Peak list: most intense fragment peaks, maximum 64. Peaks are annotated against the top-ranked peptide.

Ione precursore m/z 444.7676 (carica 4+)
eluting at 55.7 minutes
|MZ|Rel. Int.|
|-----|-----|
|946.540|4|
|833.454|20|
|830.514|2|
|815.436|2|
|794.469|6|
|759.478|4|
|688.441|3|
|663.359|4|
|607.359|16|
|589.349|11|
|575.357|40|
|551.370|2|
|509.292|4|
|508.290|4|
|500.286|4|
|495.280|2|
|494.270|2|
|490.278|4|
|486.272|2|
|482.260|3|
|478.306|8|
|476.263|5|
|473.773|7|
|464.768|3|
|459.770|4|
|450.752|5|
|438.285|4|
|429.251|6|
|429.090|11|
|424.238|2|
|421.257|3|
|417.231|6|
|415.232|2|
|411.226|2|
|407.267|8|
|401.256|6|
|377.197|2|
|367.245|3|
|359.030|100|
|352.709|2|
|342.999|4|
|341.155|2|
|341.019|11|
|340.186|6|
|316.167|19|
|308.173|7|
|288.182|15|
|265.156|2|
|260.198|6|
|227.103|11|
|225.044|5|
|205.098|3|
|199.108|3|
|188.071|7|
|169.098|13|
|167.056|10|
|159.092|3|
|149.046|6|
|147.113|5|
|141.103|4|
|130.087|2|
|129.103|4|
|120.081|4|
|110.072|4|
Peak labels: {"147.11": "y1", "260.20": "y2", "407.27": "y3", "478.31": "y4", "575.36": "y5", "288.18": "y5++", "688.44": "y6", "759.48": "y7", "830.51": "y8", "308.17": "b3", "421.26": "b4", "508.29": "b5", "607.36": "b6", "352.71": "b7++", "833.45": "b8", "417.23": "b8++", "946.54": "b9", "473.77": "b9++", "509.29": "b10++", "129.10": "y1-H2O", "130.09": "y1-NH3", "794.47": "y15-H2O++", "490.28": "b5-H2O", "589.35": "b6-H2O", "464.77": "b9-H2O++", "500.29": "b10-H2O++", "141.10": "internal PA-CO", "169.10": "internal PA", "199.11": "internal PE-CO", "227.10": "internal PE", "316.17": "internal PAF", "340.19": "internal PEL", "411.23": "internal PELA", "429.25": "internal LPAF", "482.26": "internal PELAA", "110.07": "immonium H", "120.08": "immonium F"}
Candidate: LGHISVPELAALPAFLK (near certain, 99%)
Mods: none
Monoisotopic mass: 1775.0345 Da
Cleavages seen: 14 of 16
Observed mass: 1775.041 Da

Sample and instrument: Sample organism: Homo sapiens. The protease here was trypsin. Fragmentation = HCD.